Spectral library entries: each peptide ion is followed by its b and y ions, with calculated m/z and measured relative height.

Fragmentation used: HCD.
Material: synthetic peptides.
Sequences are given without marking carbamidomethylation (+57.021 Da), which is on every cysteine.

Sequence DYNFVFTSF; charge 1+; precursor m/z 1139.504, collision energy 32
166.086 Th, 30 y1 | 253.118 Th, 90 y2 | 279.098 Th, 390 b2 | 354.166 Th, 30 y3 | 393.140 Th, 999 b3 | 540.209 Th, 529 b4 | 639.277 Th, 70 b5 | 786.346 Th, 10 b6

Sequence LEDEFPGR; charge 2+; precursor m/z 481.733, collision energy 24
175.119 Th, 20 y1 | 232.140 Th, 10 y2 | 243.134 Th, 430 b2 | 329.193 Th, 240 y3 | 358.161 Th, 90 b3 | 425.190 Th, 10 y7(2+) | 476.262 Th, 200 y4 | 487.203 Th, 40 b4 | 605.304 Th, 150 y5 | 634.272 Th, 20 b5
720.331 Th, 999 y6 | 849.374 Th, 240 y7

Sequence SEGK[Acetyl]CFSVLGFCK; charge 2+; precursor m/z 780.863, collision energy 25
147.113 Th, 70 y1 | 217.082 Th, 140 b2 | 274.103 Th, 20 b3 | 307.143 Th, 300 y2 | 444.209 Th, 300 b4 | 454.212 Th, 110 y3 | 511.233 Th, 589 y4 | 559.262 Th, 40 y9(2+) | 604.240 Th, 100 b5 | 624.317 Th, 460 y5
644.315 Th, 150 y10(2+) | 672.826 Th, 380 y11(2+) | 723.386 Th, 140 y6 | 737.347 Th, 40 y12(2+) | 751.308 Th, 70 b6 | 810.418 Th, 440 y7 | 838.340 Th, 30 b7 | 937.408 Th, 50 b8 | 957.486 Th, 420 y8 | 1050.492 Th, 90 b9
1107.514 Th, 40 b10 | 1117.517 Th, 999 y9 | 1254.582 Th, 40 b11 | 1287.622 Th, 40 y10 | 1344.644 Th, 230 y11 | 1414.613 Th, 10 b12

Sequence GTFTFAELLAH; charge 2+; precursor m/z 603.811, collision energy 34
156.077 Th, 999 y1 | 159.076 Th, 190 b2 | 227.114 Th, 849 y2 | 306.145 Th, 80 b3 | 340.198 Th, 390 y3 | 400.719 Th, 40 y7(2+) | 407.193 Th, 150 b4 | 451.243 Th, 20 y8(2+) | 453.282 Th, 290 y4 | 554.261 Th, 10 b5
582.325 Th, 300 y5 | 653.362 Th, 689 y6 | 800.430 Th, 509 y7 | 901.478 Th, 320 y8 | 1048.546 Th, 50 y9

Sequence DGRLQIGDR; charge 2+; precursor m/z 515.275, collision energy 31
175.119 Th, 320 y1 | 329.157 Th, 60 b3 | 347.167 Th, 70 y3 | 429.251 Th, 80 y7(2+) | 457.762 Th, 999 y8(2+) | 460.251 Th, 80 y4 | 570.299 Th, 70 b5 | 588.310 Th, 90 y5 | 683.383 Th, 50 b6 | 701.394 Th, 130 y6
740.405 Th, 90 b7 | 855.432 Th, 290 b8